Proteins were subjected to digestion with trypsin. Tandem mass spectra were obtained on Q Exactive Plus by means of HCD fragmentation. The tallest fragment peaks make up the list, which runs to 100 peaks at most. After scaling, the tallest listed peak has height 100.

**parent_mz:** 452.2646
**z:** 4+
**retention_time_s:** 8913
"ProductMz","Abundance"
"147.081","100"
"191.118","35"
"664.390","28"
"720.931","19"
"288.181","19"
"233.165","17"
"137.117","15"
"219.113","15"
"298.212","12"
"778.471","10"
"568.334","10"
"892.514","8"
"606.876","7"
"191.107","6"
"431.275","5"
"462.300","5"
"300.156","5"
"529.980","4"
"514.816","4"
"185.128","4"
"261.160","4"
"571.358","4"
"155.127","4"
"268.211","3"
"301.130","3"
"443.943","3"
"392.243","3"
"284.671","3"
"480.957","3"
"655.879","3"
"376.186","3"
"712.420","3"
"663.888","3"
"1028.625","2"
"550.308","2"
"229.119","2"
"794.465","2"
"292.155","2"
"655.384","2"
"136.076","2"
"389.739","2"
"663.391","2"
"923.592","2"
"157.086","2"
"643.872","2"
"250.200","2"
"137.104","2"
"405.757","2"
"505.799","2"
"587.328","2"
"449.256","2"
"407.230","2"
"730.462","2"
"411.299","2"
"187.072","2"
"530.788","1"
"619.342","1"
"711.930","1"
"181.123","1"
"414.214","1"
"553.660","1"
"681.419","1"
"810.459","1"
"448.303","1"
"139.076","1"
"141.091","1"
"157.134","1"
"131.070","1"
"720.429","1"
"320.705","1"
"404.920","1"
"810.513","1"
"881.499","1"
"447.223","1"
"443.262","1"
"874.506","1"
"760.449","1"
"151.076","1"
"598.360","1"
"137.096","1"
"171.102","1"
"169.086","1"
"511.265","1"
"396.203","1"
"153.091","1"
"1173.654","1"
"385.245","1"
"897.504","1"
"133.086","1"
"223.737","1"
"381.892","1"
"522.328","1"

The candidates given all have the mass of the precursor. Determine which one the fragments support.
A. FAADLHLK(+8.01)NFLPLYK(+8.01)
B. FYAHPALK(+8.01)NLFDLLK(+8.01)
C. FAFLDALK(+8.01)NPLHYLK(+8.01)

Chosen: C (FAFLDALK(+8.01)NPLHYLK(+8.01)). Totals of matched b and y ions: 6 for A, 3 for B and 22 for C.

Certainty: very strong
Identified fragments:
191.118,a2
664.390,y11 2+
720.931,y12 2+
233.165,internal FL-CO
137.117,y1-H2O
219.113,b2
778.471,y6
568.334,y4
892.514,y7
606.876,y10 2+
431.275,y3
300.156,internal LDA
529.980,y13 3+
514.816,y8 2+
185.128,internal AL
261.160,internal FL
571.358,y9 2+
155.127,y1
268.211,y2
301.130,internal HY
284.671,y4 2+
480.957,y12 3+
655.879,y11-NH3 2+
376.186,internal FLD
712.420,y12-NH3 2+
1028.625,y8
229.119,internal LD
794.465,y13 2+
655.384,y11-H2O 2+
136.076,imm. Y
389.739,y6 2+
250.200,y2-H2O
449.256,b8-NH3 2+
187.072,internal DA
711.930,y12-H2O 2+
414.214,internal LHY
553.660,y14 3+
681.419,y5
157.134,internal AL-CO
404.920,y10 3+
447.223,internal AFLD
443.262,y11 3+
598.360,y10-NH3 2+
511.265,internal PLHY
897.504,b8-NH3